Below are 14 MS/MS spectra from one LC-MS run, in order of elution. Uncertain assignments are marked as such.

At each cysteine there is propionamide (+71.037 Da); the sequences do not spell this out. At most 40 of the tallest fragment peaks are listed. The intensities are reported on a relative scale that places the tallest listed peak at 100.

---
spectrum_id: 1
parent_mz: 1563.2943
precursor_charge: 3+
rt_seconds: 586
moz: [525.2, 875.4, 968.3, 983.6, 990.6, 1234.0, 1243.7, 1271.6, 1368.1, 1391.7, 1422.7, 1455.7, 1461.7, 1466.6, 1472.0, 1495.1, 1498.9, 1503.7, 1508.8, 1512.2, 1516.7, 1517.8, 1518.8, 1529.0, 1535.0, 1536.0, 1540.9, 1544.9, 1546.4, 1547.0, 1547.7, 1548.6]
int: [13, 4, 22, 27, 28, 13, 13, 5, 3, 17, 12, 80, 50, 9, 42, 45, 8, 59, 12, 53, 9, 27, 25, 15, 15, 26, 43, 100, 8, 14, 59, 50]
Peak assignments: none
First choice: no confident match

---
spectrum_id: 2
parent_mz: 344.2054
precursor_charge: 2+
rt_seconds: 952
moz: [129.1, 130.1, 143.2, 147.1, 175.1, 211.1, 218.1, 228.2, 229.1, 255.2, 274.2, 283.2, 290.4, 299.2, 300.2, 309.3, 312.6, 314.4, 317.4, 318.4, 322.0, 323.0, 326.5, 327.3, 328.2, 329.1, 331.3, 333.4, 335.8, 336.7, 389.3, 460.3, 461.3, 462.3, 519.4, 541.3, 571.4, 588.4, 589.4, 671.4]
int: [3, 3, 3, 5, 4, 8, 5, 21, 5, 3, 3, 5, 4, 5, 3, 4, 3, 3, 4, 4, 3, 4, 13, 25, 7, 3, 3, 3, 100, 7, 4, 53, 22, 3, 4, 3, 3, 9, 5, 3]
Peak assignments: none
First choice: unidentified

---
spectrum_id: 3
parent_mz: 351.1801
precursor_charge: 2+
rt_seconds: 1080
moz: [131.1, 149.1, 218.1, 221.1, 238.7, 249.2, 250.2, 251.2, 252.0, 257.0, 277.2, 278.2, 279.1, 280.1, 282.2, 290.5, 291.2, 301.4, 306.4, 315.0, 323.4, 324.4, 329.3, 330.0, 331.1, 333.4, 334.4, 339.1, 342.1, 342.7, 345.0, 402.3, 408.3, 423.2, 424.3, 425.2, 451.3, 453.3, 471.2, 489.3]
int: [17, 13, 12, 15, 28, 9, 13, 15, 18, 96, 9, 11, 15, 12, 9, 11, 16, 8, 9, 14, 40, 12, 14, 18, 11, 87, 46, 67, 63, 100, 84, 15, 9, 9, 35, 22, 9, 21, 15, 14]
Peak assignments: none
First choice: no reliable match

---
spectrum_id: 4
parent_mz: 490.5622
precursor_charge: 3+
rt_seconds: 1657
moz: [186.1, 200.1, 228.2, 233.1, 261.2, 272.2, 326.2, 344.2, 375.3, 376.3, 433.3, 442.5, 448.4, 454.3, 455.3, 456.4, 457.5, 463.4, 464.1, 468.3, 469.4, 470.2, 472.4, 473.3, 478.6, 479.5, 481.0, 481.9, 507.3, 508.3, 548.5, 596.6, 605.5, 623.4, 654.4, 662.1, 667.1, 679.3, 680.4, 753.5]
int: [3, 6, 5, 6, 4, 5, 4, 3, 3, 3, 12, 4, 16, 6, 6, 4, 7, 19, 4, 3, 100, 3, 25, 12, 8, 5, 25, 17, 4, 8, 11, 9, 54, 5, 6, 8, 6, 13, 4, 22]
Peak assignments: 508.3 is y4+; 623.4 is y5+; 376.3 is y6++; 433.3 is y7++; 548.5 is y9++; 605.5 is y10++; 662.1 is y11++; 261.2 is b2+; 375.3 is b3+; 233.1 is a2+; 448.4 is a4+
First choice: M[+15.9949]LNTENKDSM[+15.9949]VR
Reliability: 0.99
Modifications: oxidation on M1 and oxidation on M10 | Precursor mass error: -0.2 ppm

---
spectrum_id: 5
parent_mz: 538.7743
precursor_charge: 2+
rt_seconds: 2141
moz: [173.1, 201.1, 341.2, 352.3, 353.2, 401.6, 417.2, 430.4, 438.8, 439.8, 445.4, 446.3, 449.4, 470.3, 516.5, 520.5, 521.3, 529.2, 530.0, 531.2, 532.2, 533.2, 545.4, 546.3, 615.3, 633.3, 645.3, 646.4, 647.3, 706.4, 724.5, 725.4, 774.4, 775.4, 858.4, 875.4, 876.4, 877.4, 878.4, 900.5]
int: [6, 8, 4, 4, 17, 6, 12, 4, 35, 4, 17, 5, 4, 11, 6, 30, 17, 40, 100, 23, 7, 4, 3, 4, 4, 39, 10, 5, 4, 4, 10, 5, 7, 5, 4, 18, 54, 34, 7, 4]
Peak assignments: none
First choice: none found

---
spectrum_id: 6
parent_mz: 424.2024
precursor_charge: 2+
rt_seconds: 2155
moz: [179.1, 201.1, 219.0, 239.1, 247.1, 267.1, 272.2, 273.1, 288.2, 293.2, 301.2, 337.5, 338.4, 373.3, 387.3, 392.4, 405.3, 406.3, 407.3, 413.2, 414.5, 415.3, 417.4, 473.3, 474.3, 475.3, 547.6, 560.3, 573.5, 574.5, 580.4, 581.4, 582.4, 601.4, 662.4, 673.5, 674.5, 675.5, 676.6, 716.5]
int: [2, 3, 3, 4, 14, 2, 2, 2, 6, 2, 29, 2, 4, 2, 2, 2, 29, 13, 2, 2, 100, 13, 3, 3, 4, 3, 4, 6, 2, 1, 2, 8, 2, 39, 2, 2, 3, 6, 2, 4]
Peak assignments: 288.2 is y2+; 601.4 is y5+; 301.2 is y5++; 716.5 is y6+; 247.1 is b2+; 560.3 is b5+; 219.0 is a2+
First choice: MDPTDLR
Reliability: 0.50

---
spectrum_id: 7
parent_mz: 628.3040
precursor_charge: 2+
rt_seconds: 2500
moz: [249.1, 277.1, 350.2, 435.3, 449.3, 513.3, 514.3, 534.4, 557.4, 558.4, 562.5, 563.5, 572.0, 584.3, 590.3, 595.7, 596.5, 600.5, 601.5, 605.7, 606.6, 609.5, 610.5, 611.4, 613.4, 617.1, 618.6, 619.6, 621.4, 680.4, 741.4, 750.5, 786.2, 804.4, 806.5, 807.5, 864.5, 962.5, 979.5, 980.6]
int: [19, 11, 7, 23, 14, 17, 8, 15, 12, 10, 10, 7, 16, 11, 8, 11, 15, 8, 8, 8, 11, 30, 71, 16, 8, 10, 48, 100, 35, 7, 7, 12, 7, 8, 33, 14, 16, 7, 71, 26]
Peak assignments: 435.3 is y3+; 534.4 is y4+; 621.4 is y5+; 750.5 is y6+; 864.5 is y7+; 979.5 is y8+; 572.0 is y9++; 962.5 is y8-NH3+; 804.4 is b7-NH3+; 249.1 is a2+; 619.6 is precursor-H2O++; 980.6 is y8+ M+1
First choice: LYDNESVM[+15.9949]LR
Reliability: 0.99
Modifications: oxidation on M8 | Precursor mass error: +1.6 ppm

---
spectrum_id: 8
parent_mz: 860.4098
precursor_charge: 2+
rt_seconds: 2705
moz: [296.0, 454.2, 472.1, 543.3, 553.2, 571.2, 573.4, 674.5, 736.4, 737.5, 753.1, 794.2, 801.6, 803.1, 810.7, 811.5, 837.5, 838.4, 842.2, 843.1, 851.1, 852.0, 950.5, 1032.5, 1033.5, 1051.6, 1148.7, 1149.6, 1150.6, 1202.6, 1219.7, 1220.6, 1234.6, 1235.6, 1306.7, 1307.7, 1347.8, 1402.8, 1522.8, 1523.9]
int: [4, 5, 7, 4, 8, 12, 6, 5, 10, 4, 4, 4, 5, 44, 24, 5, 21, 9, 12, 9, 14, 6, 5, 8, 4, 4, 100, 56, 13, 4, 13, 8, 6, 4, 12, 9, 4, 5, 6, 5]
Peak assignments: 1032.5 is y9+; 1234.6 is y11+; 1347.8 is y12+; 674.5 is y12++; 803.1 is y15++; 573.4 is b6+; 1202.6 is b11+; 1402.8 is b13+; 851.1 is precursor-H2O++; 1033.5 is y9+ M+1; 1235.6 is y11+ M+1
First choice: DSGILSDNDRESLGNK
Reliability: 0.90
Modifications: none | Precursor mass error: -1.2 ppm

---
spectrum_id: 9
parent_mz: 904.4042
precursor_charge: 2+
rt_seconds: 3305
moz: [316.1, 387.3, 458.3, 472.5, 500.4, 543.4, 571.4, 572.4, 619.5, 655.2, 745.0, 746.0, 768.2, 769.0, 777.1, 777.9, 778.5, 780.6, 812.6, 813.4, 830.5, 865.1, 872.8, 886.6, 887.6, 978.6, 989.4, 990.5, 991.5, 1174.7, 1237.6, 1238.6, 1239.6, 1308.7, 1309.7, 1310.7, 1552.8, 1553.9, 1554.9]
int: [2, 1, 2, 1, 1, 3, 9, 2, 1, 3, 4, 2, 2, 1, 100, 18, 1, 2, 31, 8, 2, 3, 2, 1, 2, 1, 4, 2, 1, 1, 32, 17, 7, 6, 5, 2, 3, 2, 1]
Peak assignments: 1237.6 is y9+; 1308.7 is y10+; 655.2 is y10++; 1552.8 is y12+; 777.1 is y12++; 812.6 is y13++; 500.4 is b5+; 571.4 is b6+; 978.6 is b9+; 543.4 is a6+; 572.4 is b6+ M+1; 1238.6 is y9+ M+1; 1309.7 is y10+ M+1; 1553.9 is y12+ M+1
First choice: AIAPFAPYM[+15.9949]SEEM[+15.9949]YR
Reliability: 0.90
Modifications: oxidation on M9 and oxidation on M13 | Precursor mass error: -1.0 ppm

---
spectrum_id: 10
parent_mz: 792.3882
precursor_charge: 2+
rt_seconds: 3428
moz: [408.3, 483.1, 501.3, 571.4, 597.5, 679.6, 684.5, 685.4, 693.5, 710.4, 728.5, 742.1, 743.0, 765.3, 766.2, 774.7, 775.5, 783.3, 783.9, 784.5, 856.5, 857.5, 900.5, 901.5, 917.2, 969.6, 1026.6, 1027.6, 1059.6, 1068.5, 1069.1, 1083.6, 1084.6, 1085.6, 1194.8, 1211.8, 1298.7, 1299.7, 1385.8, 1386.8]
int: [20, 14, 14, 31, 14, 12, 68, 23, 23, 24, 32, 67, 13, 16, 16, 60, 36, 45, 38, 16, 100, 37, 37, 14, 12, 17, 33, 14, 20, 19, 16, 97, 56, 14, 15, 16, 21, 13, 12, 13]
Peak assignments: none
First choice: no reliable match

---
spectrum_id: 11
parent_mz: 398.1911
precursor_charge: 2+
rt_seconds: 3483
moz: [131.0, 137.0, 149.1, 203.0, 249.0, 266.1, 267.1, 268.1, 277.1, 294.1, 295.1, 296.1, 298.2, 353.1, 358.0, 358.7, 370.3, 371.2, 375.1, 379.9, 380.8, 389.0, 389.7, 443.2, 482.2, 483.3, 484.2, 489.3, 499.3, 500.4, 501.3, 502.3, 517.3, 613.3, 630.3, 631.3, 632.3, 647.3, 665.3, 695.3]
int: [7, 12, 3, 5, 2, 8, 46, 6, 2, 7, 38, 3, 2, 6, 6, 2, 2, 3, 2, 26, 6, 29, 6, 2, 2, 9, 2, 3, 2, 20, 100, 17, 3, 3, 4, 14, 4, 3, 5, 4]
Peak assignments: none
First choice: none found

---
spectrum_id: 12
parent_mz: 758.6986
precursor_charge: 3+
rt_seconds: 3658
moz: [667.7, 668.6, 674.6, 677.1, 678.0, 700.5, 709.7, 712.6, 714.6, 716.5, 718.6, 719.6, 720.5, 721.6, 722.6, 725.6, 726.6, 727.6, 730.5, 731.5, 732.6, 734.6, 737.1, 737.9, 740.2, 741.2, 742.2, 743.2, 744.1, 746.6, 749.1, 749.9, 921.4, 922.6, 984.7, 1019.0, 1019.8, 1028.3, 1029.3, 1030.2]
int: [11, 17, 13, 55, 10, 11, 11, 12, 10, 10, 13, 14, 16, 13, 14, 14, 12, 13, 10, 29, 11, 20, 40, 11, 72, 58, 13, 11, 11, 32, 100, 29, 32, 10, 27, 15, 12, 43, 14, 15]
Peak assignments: none
First choice: unassigned

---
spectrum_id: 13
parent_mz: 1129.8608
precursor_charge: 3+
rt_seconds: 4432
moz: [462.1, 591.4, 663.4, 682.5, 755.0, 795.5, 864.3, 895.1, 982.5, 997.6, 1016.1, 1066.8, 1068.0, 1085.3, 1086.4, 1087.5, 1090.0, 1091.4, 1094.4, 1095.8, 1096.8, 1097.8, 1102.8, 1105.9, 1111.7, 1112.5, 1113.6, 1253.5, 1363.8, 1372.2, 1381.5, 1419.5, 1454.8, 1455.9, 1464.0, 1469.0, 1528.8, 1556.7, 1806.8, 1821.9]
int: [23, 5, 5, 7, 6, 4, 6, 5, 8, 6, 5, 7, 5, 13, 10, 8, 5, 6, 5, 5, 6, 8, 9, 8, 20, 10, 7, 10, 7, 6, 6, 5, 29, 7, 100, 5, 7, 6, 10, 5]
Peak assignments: none
First choice: no confident match

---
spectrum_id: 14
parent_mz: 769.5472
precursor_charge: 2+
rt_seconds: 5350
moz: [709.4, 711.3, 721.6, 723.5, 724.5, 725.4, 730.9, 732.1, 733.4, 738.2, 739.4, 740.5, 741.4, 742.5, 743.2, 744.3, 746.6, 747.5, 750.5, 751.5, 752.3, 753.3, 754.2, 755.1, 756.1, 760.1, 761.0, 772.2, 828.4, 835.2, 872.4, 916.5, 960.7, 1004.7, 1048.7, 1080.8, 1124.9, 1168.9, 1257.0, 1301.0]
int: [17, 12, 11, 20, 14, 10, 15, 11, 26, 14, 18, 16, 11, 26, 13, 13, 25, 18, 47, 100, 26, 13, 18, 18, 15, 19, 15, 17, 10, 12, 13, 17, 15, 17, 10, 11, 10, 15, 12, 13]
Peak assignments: none
First choice: unknown

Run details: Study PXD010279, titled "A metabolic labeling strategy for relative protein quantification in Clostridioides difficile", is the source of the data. This one is from Clostridioides difficile 630. Sample details: strain: 630Δerm; material: cells; extract: cytosolic protein fraction; medium: brain heart infusion (BHI) complex medium; time: late exponential phase; internal standard: 15N-labelled cells grown on 15N-CDCM. The proteins underwent trypsin digestion. Fragment spectra were generated by CID and measured on LTQ Orbitrap Velos. Fragment tolerance: 0.5 m/z.